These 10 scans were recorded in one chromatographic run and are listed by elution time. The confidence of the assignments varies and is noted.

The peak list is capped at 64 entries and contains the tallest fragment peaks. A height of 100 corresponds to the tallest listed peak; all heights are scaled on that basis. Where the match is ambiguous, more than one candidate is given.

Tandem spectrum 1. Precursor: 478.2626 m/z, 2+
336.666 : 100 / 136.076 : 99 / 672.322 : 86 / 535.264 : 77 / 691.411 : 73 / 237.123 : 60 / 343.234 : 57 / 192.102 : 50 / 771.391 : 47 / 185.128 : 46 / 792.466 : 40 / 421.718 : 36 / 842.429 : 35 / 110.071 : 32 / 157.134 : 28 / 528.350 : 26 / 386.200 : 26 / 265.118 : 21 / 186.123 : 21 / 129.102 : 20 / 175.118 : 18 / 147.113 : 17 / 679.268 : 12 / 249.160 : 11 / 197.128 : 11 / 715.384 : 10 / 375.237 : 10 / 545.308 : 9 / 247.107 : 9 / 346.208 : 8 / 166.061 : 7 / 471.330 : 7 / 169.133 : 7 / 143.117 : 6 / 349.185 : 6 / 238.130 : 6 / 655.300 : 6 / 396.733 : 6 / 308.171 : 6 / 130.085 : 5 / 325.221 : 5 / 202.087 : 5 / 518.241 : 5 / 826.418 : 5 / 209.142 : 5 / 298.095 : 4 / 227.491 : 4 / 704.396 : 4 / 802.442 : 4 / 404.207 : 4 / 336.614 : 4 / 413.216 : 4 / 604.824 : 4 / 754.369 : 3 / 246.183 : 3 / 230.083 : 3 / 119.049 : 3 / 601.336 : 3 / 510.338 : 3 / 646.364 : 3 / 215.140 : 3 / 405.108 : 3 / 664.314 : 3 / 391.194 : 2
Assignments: 147.113 (y1); 246.183 (y2); 343.234 (y3); 471.330 (y4); 528.350 (y5); 691.411 (y6); 346.208 (y6^2+); 792.466 (y7); 396.733 (y7^2+); 265.118 (b2); 129.102 (y1-18); 130.085 (y1-17); 325.221 (y3-18); 247.107 (b2-18); 237.123 (a2); 349.185 (internal YGK); 136.076 (imm(Y))
Assignment: YTYGKPVK 98%

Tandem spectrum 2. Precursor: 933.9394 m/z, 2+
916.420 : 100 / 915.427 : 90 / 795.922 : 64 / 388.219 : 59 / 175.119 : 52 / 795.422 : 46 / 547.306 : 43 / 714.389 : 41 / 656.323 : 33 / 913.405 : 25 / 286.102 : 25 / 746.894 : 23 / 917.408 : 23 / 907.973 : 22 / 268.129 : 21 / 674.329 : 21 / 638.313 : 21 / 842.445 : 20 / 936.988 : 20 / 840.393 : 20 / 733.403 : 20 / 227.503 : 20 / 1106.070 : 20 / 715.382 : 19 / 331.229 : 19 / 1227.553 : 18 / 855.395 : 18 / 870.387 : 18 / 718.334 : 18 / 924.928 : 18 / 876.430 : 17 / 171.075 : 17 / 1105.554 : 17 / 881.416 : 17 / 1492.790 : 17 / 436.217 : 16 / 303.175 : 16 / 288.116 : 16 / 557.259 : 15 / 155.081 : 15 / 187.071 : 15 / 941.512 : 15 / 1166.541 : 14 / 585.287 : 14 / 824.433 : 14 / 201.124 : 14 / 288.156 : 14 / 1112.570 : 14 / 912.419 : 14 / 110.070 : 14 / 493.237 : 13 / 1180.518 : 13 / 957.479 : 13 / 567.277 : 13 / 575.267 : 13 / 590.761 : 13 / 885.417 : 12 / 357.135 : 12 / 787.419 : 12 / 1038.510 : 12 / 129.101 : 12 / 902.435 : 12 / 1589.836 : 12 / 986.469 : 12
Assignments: no assignments
Assignment: unassigned

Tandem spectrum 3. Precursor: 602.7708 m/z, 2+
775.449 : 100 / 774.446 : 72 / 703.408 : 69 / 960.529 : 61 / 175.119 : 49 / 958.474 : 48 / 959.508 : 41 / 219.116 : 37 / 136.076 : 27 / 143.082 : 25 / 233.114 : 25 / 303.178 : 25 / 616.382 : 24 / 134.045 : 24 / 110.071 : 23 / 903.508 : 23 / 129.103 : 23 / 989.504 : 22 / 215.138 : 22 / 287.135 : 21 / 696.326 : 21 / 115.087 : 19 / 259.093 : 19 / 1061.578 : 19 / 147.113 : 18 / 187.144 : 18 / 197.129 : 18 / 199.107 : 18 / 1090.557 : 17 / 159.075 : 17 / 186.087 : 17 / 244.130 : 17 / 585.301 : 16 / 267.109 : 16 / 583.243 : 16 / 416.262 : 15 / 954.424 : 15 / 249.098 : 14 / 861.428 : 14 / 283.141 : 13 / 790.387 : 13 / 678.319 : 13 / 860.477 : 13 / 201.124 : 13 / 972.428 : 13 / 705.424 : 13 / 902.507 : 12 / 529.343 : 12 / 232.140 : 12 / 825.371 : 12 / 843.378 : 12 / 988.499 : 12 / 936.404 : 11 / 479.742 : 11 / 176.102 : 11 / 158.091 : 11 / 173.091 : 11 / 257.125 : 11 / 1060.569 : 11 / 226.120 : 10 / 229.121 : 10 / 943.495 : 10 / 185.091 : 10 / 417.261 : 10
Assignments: 134.045 (y1); 233.114 (y2); 843.378 (b10); 972.428 (b11); 583.243 (b8-18); 696.326 (b9-18); 825.371 (b10-18); 954.424 (b11-18)
Assignment: GGSGSGPTIEEVD 70%

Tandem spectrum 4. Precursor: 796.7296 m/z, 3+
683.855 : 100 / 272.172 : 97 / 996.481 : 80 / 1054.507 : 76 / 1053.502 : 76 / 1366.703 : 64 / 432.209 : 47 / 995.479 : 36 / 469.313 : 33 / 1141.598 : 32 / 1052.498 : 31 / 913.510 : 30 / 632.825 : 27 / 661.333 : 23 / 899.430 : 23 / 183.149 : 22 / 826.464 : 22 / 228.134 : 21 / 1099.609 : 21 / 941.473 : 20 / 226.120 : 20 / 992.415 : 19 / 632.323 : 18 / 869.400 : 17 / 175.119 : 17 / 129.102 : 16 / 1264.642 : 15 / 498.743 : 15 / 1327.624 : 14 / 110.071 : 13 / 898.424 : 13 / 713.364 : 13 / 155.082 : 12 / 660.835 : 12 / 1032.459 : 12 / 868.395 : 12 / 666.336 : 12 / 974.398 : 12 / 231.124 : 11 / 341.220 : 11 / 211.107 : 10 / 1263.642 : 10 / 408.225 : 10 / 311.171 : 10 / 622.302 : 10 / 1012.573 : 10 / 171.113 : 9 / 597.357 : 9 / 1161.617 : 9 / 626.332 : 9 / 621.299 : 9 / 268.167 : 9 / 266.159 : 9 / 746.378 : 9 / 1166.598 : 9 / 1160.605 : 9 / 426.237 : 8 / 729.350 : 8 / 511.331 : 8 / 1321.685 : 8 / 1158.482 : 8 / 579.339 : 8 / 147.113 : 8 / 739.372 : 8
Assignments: 147.113 (y1); 469.313 (y4); 913.510 (y8); 1012.573 (y9); 1099.609 (y10); 992.415 (b9); 129.102 (y1-18); 974.398 (b9-18); 1158.482 (b11-18); 110.071 (imm(H))
Assignment: METTHSFGTPSISVSTQQPPKK 90%

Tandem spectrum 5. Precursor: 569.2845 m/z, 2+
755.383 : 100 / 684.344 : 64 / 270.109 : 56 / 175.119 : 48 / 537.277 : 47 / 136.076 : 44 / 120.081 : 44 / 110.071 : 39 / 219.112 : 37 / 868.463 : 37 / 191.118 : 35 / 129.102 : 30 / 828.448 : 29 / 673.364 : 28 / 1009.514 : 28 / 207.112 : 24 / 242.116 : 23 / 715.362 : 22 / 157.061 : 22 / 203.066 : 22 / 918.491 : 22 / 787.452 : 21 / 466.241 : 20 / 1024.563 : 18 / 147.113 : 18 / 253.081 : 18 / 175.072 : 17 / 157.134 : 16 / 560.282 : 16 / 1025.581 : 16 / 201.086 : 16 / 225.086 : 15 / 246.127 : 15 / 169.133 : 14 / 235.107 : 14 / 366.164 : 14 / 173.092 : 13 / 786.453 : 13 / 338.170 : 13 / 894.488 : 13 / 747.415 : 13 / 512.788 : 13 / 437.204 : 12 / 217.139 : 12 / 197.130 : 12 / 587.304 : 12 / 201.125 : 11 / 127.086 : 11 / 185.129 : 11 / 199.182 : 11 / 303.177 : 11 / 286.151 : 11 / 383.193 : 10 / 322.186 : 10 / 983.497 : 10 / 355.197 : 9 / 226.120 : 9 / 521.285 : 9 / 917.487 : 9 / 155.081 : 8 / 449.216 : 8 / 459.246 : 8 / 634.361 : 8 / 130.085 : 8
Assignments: no assignments
Assignment: no peptide assigned

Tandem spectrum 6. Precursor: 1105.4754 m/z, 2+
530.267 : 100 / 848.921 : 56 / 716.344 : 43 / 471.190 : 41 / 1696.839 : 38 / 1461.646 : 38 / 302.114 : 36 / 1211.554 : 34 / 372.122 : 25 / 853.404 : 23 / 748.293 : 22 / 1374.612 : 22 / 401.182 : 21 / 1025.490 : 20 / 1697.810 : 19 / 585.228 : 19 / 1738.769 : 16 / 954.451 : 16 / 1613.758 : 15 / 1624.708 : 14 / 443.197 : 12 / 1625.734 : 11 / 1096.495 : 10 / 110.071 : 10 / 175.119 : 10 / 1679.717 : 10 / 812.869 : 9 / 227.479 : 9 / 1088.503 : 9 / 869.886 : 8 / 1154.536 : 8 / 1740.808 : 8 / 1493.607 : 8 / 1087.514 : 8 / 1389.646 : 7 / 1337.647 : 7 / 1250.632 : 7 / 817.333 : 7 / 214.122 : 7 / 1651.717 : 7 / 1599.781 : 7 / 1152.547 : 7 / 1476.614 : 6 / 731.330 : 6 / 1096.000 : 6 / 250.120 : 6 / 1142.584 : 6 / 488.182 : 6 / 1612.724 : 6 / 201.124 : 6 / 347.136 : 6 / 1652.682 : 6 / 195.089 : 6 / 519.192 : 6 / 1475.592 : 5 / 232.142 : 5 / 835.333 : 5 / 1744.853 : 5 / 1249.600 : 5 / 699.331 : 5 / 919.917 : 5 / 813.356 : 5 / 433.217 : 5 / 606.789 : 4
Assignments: no assignments
Assignment: unidentified

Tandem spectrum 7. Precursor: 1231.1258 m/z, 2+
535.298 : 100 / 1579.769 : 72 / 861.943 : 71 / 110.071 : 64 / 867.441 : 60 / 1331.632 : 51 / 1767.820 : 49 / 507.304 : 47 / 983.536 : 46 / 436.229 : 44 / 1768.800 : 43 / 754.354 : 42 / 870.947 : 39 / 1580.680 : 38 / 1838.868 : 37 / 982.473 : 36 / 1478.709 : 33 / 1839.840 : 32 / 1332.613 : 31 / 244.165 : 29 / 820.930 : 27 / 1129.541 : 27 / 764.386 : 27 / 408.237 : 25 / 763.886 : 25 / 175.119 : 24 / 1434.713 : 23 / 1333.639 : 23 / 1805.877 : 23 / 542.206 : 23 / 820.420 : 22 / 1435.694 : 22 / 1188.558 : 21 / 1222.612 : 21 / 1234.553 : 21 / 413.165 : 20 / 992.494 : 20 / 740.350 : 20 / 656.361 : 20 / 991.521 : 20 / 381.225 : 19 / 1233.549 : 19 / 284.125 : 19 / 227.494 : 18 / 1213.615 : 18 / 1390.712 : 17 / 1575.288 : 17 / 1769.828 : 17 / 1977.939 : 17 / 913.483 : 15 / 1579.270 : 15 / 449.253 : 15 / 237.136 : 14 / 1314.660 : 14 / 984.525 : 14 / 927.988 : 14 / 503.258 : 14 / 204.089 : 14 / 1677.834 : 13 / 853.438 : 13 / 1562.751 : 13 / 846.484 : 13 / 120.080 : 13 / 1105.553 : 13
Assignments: no assignments
Assignment: no reliable match

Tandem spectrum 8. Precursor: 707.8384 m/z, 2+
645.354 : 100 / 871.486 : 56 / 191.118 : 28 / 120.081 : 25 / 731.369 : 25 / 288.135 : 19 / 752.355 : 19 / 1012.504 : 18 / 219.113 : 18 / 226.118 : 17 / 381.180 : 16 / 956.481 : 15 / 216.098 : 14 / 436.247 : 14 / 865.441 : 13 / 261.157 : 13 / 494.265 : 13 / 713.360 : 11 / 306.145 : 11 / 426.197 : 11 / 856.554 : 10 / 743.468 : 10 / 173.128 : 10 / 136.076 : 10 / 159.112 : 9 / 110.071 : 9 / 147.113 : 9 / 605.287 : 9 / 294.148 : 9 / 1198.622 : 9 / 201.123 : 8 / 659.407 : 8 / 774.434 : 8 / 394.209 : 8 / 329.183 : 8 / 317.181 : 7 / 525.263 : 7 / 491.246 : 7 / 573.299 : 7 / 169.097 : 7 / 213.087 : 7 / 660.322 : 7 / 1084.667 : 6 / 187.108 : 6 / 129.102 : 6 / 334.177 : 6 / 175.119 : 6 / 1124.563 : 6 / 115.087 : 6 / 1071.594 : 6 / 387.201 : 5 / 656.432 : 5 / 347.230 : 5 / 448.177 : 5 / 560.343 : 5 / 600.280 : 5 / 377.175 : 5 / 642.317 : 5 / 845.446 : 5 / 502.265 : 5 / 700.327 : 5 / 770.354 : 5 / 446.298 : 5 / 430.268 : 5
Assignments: no assignments
Assignment: unknown

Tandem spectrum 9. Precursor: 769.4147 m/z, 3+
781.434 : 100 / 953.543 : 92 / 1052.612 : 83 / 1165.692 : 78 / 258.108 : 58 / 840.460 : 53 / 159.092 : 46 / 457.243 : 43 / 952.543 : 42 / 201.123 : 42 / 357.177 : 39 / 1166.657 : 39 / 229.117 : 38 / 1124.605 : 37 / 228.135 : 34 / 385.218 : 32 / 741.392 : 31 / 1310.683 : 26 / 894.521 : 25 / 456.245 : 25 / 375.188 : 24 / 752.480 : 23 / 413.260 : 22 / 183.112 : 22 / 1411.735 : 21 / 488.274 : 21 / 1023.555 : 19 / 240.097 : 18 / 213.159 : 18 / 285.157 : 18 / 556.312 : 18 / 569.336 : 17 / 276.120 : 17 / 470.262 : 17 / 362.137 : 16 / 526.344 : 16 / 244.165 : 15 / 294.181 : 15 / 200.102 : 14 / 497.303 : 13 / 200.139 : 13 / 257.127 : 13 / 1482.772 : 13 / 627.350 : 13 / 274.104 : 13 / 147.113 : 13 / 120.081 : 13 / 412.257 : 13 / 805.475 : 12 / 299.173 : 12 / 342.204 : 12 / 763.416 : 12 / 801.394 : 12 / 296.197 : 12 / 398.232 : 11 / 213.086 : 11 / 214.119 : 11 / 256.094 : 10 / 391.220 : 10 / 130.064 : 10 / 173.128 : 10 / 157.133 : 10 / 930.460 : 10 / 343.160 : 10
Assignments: no assignments
Assignment: none found

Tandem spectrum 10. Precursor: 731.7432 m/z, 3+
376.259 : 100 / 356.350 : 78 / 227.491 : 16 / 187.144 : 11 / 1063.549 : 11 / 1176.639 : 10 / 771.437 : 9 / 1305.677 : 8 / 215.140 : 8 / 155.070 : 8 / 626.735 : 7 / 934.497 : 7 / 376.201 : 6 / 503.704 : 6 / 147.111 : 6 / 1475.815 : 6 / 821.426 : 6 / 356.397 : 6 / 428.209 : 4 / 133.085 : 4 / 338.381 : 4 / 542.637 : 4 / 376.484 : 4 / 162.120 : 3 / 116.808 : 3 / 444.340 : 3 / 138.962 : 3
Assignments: no assignments
Assignment: none found

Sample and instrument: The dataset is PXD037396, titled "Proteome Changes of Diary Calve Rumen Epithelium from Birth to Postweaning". Sample source (organism): Bos taurus. Sample details: strain: Holstein; material: rumen epithelium. Peptides were generated by digestion with trypsin. Note that the data were acquired on Q Exactive HF with HCD fragmentation.